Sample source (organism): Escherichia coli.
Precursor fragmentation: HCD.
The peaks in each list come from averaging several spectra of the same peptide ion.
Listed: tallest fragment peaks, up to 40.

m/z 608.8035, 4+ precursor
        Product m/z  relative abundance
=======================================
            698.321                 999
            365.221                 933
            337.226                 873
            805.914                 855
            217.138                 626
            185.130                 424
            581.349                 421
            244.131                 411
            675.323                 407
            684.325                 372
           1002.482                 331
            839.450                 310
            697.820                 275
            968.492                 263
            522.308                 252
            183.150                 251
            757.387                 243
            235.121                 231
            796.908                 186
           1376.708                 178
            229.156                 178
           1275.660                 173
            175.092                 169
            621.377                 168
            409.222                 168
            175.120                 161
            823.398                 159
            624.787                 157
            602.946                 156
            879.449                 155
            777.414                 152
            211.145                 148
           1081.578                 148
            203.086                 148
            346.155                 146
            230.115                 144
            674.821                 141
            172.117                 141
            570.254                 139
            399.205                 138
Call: LAMLDMFPHTGHLESMVLFSR
ID confidence: secure
Chemical formula: C109H170N28O29S3
Theoretical neutral mass: 2431.1851 Da
Share of listed intensity explained: 42%
Backbone bonds with an ion: 14 of 20
Protein: 23S rRNA (uracil(1939)-C(5))-methyltransferase RlmD (rlmD, P55135)
Species: Escherichia coli
Assignments: int AM-CO (175.09), y1 (175.12), b2 (185.13), int AM (203.09), int PH (235.12), y3 (409.22), y4 (522.31), y5 (621.38), b6 (675.32), y13^2 (757.39), y14-H2O^2 (796.91), y14^2 (805.91), y7 (839.45), y15^2 (879.45), y8 (968.49), y17^2 (1002.48), y9 (1081.58), y11 (1275.66), y12 (1376.71)